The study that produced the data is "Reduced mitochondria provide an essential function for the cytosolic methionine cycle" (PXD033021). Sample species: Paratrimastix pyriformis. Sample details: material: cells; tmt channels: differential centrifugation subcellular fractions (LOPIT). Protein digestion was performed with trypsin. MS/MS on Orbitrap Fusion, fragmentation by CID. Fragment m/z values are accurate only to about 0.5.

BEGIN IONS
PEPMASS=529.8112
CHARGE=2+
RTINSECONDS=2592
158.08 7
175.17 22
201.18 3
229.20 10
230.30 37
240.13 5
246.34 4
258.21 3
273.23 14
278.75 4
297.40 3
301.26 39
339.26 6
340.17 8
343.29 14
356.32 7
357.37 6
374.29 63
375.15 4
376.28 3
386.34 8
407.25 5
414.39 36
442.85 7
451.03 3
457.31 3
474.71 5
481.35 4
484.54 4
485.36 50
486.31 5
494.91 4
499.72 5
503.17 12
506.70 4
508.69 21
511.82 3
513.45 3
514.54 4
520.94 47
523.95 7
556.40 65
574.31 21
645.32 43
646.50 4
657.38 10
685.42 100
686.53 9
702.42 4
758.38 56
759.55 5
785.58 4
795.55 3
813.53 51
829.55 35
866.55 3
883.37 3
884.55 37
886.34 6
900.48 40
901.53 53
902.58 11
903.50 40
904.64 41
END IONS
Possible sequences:
1) [TMT6plex]-ALAAEQAR	high
Molecular formula: C42[13C]4H80N13[15N]O14 | Precursor error: -0.4 ppm | Explained intensity: 64% | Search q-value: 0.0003 | Measured neutral mass: 1057.608 Da
Ions assigned:
m/z 158.08: y1-NH3
m/z 175.17: y1
m/z 229.20: y2-NH3
m/z 273.23: a1
m/z 301.26: b1
m/z 356.32: y3-H2O
m/z 374.29: y3
m/z 375.15: y3 13C
m/z 386.34: a2
m/z 414.39: b2
m/z 457.31: a3
m/z 485.36: b3
m/z 503.17: y4
m/z 520.94: precursor-H2O^2
m/z 556.40: b4
m/z 574.31: y5
m/z 645.32: y6
m/z 646.50: y6 13C
m/z 657.38: a5
m/z 685.42: b5
m/z 686.53: b5 13C
m/z 758.38: y7
m/z 759.55: y7 13C
m/z 795.55: b6-H2O
m/z 813.53: b6
m/z 866.55: b7-H2O
m/z 884.55: b7